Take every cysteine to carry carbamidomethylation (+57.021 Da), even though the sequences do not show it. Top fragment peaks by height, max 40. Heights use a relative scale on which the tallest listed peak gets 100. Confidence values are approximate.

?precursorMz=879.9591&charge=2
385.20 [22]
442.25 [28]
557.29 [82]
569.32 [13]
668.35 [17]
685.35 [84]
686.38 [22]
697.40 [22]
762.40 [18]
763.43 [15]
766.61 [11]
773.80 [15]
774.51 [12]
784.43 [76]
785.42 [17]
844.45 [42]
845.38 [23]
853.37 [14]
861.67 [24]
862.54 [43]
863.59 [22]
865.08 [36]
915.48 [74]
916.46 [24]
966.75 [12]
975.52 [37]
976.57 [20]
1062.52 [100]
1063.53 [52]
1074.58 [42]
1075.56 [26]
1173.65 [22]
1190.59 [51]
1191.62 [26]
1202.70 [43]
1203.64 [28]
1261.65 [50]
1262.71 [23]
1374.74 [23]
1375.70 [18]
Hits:
1) LIIN(deam)ELSNVMEANAAR (50%)
Measured neutral mass: 1757.904 Da
Assignments: b6 697.40; y7 762.40; b7 784.43; b7 isotope 785.42; y8 861.67; y9 975.52; y9 isotope 976.57; y10 1062.52; y10 isotope 1063.53

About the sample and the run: Sample organism: Homo sapiens. Recorded for this sample: strain: 293T; material: cell lysate; extract: streptavidin affinity purification. The protease used was trypsin. The spectra were recorded on LTQ Orbitrap Velos. Expect fragment mass errors of up to 0.5 m/z.